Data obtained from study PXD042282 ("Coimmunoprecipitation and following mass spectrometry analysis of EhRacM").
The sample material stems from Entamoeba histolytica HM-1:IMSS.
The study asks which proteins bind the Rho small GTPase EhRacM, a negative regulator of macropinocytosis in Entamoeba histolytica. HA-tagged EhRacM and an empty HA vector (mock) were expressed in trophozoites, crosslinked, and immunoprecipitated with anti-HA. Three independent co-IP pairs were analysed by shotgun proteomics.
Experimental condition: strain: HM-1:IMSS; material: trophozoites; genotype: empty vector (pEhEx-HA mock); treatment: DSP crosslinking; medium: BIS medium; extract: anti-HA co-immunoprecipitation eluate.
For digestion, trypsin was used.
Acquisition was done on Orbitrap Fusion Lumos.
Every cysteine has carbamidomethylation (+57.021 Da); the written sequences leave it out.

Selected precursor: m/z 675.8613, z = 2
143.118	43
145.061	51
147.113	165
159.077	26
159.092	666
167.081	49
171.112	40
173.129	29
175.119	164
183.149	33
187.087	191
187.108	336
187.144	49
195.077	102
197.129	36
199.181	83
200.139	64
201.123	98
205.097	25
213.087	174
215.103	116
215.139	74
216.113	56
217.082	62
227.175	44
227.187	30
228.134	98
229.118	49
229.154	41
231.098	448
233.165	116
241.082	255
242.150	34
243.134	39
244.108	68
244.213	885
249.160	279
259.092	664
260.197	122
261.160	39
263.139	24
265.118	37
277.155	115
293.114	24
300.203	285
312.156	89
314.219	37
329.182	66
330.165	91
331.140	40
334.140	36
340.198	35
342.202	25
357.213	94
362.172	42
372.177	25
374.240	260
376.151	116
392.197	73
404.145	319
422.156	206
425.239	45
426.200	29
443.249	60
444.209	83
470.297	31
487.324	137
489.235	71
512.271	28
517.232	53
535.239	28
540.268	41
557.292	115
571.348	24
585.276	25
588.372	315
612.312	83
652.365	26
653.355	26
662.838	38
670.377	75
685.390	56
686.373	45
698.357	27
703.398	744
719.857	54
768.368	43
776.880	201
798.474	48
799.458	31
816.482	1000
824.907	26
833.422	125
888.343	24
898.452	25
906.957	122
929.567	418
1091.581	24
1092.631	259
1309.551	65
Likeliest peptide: EEYLLDTLNLK [almost certain]
Mods: none
Molecular formula: C61H99N13O21
Monoisotopic mass: 1349.7078 Da
Error: +0.1 ppm
Share of listed intensity explained: 57%
From protein: Serine/threonine-protein kinase, putative (EHI_101250, C4M8B6)
Location: 132-142
Observed mass: 1349.708 Da
Fragment ions: 816.482 y7, 703.398 y6, 259.092 b2, 231.098 a2, 929.567 y8, 404.145 b3-H2O, 588.372 y5, 249.160 internal YL-CO, 374.240 y3, 1092.631 y9, 241.082 b2-H2O, 422.156 b3, 147.113 y1, 487.324 y4, 260.197 y2, 277.155 internal YL, 201.123 internal LD-CO, 228.134 internal LN, 357.213 y3-NH3, 330.165 internal LDT, 312.156 internal LDT-H2O, 444.209 internal DTLN, 199.181 internal LL-CO, 215.139 internal TL, 329.182 internal TLN, 200.139 internal LN-CO, 217.082 internal DT, 443.249 internal LLDT, 685.390 y6-H2O, 517.232 b4-H2O, 187.144 internal TL-CO, 229.118 internal LD, 798.474 y7-H2O, 686.373 y6-NH3, 227.175 internal LL, 265.118 internal EY-CO, 197.129 internal TL-H2O, 799.458 y7-NH3, 470.297 y4-NH3, 535.239 b4, 342.202 internal LLD, 571.348 y5-NH3, 293.114 internal EY